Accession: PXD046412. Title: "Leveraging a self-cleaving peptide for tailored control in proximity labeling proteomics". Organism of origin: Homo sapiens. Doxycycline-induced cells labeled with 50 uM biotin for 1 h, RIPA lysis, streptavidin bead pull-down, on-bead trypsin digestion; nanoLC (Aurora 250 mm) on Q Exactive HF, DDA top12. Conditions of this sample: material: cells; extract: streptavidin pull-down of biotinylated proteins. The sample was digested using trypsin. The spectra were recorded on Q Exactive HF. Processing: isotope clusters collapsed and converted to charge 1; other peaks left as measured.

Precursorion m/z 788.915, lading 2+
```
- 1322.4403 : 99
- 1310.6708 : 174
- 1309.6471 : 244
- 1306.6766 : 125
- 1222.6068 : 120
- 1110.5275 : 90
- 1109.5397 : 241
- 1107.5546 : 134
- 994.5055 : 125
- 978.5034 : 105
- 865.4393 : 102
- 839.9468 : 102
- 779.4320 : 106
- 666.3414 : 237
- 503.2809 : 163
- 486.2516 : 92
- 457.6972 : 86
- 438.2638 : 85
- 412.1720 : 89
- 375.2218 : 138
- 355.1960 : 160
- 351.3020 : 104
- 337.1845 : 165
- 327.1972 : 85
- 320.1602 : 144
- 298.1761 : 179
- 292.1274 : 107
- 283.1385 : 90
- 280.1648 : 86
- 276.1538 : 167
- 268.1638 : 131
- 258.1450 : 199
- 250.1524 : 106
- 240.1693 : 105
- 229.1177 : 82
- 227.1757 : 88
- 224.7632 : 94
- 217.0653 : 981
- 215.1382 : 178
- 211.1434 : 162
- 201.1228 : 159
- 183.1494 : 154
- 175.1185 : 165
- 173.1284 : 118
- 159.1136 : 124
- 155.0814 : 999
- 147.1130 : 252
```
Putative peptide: GPLSLDNTLYQVEK - confident
Modifications: none; Formula: C70H113N17O24; Theoretical neutral mass: 1575.8144 Da; Explained intensity: 60%; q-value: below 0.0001; Source protein: Kinesin-like protein KIF16B (KIF16B, Q96L93); Neutral mass: 1575.815 Da
Ion assignments: 147.11 y1, 276.15 y2, 375.22 y3, 503.28 y4, 666.34 y5, 779.43 y6, 994.51 y8, 1109.54 y9, 1309.65 y11, 155.08 b2, 268.16 b3, 355.20 b4, 258.15 y2-H2O, 486.25 y4-NH3, 250.15 b3-H2O, 337.18 b4-H2O, 240.17 a3, 173.13 internal-LS-CO, 183.15 internal-PL-CO, 201.12 internal-LS, 211.14 internal-PL, 215.14 internal-TL, 229.12 internal-LD, 280.16 internal-PLS-H2O, 292.13 internal-YQ, 298.18 internal-PLS